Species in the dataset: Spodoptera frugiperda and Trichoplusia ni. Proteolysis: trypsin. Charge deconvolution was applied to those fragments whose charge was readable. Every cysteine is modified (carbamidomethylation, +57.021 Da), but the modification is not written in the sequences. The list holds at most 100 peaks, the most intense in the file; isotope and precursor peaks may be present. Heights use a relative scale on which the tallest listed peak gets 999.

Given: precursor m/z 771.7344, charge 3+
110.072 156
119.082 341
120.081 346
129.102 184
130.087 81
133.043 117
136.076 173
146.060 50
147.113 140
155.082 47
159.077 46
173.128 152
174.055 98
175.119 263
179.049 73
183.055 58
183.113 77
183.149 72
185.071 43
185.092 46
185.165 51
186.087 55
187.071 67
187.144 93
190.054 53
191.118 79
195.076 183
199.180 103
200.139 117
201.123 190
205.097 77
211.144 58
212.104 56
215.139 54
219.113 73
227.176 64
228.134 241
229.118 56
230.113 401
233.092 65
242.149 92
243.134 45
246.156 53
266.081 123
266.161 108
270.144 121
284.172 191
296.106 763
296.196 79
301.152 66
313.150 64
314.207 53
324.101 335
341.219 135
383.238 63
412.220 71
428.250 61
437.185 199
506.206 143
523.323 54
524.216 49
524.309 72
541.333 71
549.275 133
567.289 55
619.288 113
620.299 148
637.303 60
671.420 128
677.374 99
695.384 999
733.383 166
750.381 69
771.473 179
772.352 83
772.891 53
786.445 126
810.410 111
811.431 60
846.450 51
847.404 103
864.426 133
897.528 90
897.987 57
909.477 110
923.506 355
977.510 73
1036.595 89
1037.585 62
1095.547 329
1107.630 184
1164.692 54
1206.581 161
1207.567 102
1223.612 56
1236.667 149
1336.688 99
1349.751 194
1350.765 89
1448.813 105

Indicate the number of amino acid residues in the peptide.
Residue count: 21.

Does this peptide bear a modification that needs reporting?
Yes, the following: dioxidation on W4.

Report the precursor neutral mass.
M = (m/z − 1.00728) × 3 = 2312.181 Da.

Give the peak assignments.
175.119 [y1]; 246.156 [y2]; 671.420 [y6]; 786.445 [y7]; 923.506 [y8]; 1036.595 [y9]; 1107.630 [y10]; 1236.667 [y11]; 1349.751 [y12]; 1448.813 [y13]; 897.987 [y17²⁺]; 230.113 [b2]; 301.152 [b3]; 212.104 [b2-H2O]; 296.196 [internal-TVL-H2O]; 314.207 [internal-TVL]; 110.072 [H immonium]; 1350.765 [y12 M+1]

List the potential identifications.
TQAW[Dioxidation]SSATVLEALHDLQLAAR
ID confidence: 90%

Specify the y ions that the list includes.
y1, y2, y6, y7, y8, y9, y10, y11, y12, y13 and y17.

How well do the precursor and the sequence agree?
Error +2.3 ppm vs. calculated m/z 771.7326.